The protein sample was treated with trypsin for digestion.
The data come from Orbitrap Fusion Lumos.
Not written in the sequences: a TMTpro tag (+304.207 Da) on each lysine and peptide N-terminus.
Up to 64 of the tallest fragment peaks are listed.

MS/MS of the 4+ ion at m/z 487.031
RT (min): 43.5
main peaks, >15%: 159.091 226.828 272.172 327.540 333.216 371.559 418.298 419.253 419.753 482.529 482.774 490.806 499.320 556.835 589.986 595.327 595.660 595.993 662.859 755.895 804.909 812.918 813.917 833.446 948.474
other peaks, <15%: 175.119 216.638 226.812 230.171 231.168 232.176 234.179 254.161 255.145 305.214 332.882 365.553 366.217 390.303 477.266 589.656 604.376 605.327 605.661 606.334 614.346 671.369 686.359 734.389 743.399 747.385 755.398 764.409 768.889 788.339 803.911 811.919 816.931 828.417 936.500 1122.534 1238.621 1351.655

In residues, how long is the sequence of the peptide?
It contains 10 residues.

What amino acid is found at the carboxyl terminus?
Arginine [R].

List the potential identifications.
LWNDDHKRPR (confidence 0.99)

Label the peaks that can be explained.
[(159.091, "imm W"), (175.119, "y1"), (254.161, "y2-18"), (255.145, "y2-17"), (272.172, "y2"), (305.214, "whole tag"), (333.216, "y5^3+"), (371.559, "y6^3+"), (390.303, "a1"), (418.298, "b1"), (482.529, "p-18^4+"), (482.774, "p-17^4+"), (490.806, "y5-17^2+"), (499.320, "y5^2+"), (556.835, "y6^2+"), (604.376, "b2"), (614.346, "y7^2+"), (662.859, "y8-17^2+"), (671.369, "y8^2+"), (755.398, "y9-18^2+"), (755.895, "y9-17^2+"), (764.409, "y9^2+"), (833.446, "b4"), (948.474, "b5")]

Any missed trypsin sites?
1; cleavage was missed after K7.

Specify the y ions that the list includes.
y1, y2, y5, y6, y7, y8 and y9.